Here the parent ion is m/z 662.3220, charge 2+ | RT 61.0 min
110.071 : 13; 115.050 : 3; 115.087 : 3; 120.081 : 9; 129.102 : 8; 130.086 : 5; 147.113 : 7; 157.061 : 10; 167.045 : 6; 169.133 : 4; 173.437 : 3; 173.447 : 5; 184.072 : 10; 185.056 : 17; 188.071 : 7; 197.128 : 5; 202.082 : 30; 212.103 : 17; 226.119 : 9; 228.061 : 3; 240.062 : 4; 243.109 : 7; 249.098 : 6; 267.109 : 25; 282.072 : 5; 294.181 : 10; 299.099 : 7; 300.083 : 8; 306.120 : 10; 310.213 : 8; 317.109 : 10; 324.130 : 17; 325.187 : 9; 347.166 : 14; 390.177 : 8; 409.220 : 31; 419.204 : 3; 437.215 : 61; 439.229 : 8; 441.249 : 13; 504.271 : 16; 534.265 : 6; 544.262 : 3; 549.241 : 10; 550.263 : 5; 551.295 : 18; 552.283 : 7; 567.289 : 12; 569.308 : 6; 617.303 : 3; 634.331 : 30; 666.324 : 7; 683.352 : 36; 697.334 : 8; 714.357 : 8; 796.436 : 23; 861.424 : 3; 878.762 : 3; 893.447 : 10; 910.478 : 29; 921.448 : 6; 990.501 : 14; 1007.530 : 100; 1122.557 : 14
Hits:
1. NSDPNINQFFK: 99%
Calculated mass: 1322.6255 Da | Precursor error: +3.0 ppm | Matched intensity: 59% | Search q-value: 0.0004 | Protein: NADH-ubiquinone oxidoreductase chain 5 (MT-ND5, P03915) | Taxon: Homo sapiens | Order taken from the database: N1-S2
Labelled peaks: y1 147.113; y2 294.181; y3 441.249; y4 569.308; y5 683.352; y6 796.436; y7 910.478; y8 1007.530; y8²⁺ 504.271; y9 1122.557; b2 202.082; b3 317.109; y1-H2O 129.102; y1-NH3 130.086; y4-H2O 551.295; y4-NH3 552.283; y5-NH3 666.324; y7-NH3 893.447; y8-NH3 990.501; b2-H2O 184.072; b2-NH3 185.056; b3-H2O 299.099; b3-NH3 300.083; int. PN 212.103; int. NQ 243.109; int. PNI 325.187; int. NQF 390.177; int. PNIN 439.229; int. PNINQ 567.289; int. PNINQF 714.357; imm(F) 120.081

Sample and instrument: Sample species: Homo sapiens. Protease: none. Spectra were acquired on Orbitrap Fusion.